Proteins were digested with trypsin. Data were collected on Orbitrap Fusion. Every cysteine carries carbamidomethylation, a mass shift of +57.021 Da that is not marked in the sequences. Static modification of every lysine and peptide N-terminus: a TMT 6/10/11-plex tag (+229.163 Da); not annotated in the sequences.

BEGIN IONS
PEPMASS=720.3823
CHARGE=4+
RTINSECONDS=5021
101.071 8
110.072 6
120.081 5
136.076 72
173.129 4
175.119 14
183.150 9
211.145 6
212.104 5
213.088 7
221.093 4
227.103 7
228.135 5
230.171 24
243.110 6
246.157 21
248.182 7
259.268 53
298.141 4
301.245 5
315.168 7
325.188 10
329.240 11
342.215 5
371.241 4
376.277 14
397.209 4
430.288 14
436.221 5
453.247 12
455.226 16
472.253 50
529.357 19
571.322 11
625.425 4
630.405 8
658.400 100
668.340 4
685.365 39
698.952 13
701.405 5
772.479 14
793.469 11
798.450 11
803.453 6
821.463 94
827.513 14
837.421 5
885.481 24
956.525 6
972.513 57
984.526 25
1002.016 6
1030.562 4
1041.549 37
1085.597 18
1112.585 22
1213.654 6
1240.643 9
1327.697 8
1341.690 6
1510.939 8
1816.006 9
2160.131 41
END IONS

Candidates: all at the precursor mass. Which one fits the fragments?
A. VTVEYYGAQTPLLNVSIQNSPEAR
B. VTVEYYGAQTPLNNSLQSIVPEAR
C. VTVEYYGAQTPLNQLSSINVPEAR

C
Totals of matched b and y ions: 14 for A, 16 for B and 21 for C.

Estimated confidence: high
Identified fragments: b4 = 658.400; b5 = 821.463; immonium Y = 136.076; y9 = 972.513; y4 = 472.253; y6 = 685.365; b7 = 1041.549; b6 = 984.526; y8 = 885.481; cleaved tag = 230.171; b8 = 1112.585; y2 = 246.157; b3 = 529.357; y10 = 1085.597; y4-17 = 455.226; b2 = 430.288; y1 = 175.119; internal PLNQ = 453.247; y5 = 571.322; a5 = 793.469; y7 = 798.450; b1 = 329.240; internal PLN = 325.188; b9 = 1240.643; internal PL-28 = 183.150; y12 = 1327.697; a4 = 630.405; immonium Q = 101.071; internal SIN = 315.168; internal PE = 227.103; internal NQ = 243.110; y11 = 1213.654; internal PL = 211.145; b10 = 1341.690; b5-18 = 803.453; internal LN = 228.135; a1 = 301.245; internal PEA = 298.141; internal YG = 221.093; internal VPEA = 397.209; y6-17 = 668.340